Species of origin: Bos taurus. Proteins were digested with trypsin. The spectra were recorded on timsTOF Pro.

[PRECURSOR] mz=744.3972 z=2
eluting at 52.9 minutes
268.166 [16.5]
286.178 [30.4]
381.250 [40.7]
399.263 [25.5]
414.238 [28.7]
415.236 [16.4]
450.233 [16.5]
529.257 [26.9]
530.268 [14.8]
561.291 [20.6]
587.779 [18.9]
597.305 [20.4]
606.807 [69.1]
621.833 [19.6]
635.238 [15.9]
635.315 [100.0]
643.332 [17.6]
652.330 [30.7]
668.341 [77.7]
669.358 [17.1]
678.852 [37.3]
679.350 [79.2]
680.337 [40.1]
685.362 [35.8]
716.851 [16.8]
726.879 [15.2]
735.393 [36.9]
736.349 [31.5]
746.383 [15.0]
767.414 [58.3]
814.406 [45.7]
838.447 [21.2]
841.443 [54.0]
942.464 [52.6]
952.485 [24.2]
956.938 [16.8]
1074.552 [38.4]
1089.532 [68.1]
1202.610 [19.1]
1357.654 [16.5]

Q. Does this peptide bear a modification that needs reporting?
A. No, nothing to report.

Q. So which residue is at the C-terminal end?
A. It is leucine or isoleucine (L/I).

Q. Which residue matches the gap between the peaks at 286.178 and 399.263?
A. Taking the difference yields 113.085, in agreement with leucine or isoleucine (L/I), residue mass 113.084.

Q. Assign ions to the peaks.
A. 668.341 = y(6)-17, 1089.532 = y(9), 942.464 = y(8), 814.406 = y(7), 381.250 = b(4)-18, 1074.552 = b(9), 678.852 = b(12)^2+, 735.393 = prec-18^2+, 685.362 = y(6), 652.330 = y(11)^2+, 286.178 = b(3), 414.238 = y(4), 529.257 = y(5), 399.263 = b(4), 621.833 = b(11)^2+, 1202.610 = y(10), 643.332 = y(11)-18^2+, 268.166 = b(3)-18

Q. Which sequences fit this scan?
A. AITIFQERDPANI (prob. 99%)

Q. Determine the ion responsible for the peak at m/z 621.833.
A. Peak at m/z 621.833, assigned b(11)^2+: the first 11 residues (AITIFQERDPA), charge 2+.

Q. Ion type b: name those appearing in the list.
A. b3, b4, b9, b11 and b12.

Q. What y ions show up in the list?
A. y4, y5, y6, y7, y8, y9, y10 and y11.